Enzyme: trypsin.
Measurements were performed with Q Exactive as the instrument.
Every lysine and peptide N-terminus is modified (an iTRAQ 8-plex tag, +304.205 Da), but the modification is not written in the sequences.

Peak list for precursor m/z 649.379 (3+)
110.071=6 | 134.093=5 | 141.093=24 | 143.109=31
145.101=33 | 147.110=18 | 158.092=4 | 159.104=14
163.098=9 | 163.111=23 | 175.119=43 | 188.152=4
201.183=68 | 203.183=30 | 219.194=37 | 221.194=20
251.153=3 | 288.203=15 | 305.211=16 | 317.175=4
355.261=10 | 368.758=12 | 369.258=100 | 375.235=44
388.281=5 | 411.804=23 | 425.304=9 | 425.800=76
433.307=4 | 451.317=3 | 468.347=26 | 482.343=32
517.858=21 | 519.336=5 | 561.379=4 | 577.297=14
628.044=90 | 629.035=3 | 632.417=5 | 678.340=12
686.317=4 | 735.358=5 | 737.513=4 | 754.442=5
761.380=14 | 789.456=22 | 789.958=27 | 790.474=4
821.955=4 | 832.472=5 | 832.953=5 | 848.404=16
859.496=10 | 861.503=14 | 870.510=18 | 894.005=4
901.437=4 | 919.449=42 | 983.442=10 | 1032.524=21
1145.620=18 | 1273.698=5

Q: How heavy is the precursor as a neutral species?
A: By the relation M = (m/z − 1.00728) × 3, M is 1945.115 Da.

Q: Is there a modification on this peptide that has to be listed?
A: Modified: yes (oxidation on M6).

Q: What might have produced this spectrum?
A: KLIASM[+15.9949]TSDSLR [confident]

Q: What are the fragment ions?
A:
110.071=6 unassigned | 134.093=5 unassigned | 141.093=24 unassigned | 143.109=31 unassigned
145.101=33 unassigned | 147.110=18 unassigned | 158.092=4 y1-NH3 | 159.104=14 unassigned
163.098=9 unassigned | 163.111=23 unassigned | 175.119=43 y1 | 188.152=4 unassigned
201.183=68 unassigned | 203.183=30 unassigned | 219.194=37 unassigned | 221.194=20 unassigned
251.153=3 unassigned | 288.203=15 y2 | 305.211=16 cleaved tag | 317.175=4 unassigned
355.261=10 unassigned | 368.758=12 unassigned | 369.258=100 b1++ | 375.235=44 y3
388.281=5 unassigned | 411.804=23 unassigned | 425.304=9 unassigned | 425.800=76 b2++
433.307=4 unassigned | 451.317=3 unassigned | 468.347=26 unassigned | 482.343=32 b3++
517.858=21 b4++ | 519.336=5 unassigned | 561.379=4 b5++ | 577.297=14 y5
628.044=90 precursor-CH4SO+++ | 629.035=3 unassigned | 632.417=5 unassigned | 678.340=12 y6
686.317=4 unassigned | 735.358=5 unassigned | 737.513=4 b1 | 754.442=5 unassigned
761.380=14 y7-CH4SO | 789.456=22 unassigned | 789.958=27 unassigned | 790.474=4 unassigned
821.955=4 unassigned | 832.472=5 unassigned | 832.953=5 unassigned | 848.404=16 y8-CH4SO
859.496=10 unassigned | 861.503=14 unassigned | 870.510=18 unassigned | 894.005=4 unassigned
901.437=4 unassigned | 919.449=42 y9-CH4SO | 983.442=10 y9 | 1032.524=21 y10-CH4SO
1145.620=18 y11-CH4SO | 1273.698=5 unassigned

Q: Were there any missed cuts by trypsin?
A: 1 left uncut: after K1.

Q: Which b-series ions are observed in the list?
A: b1, b2, b3, b4 and b5.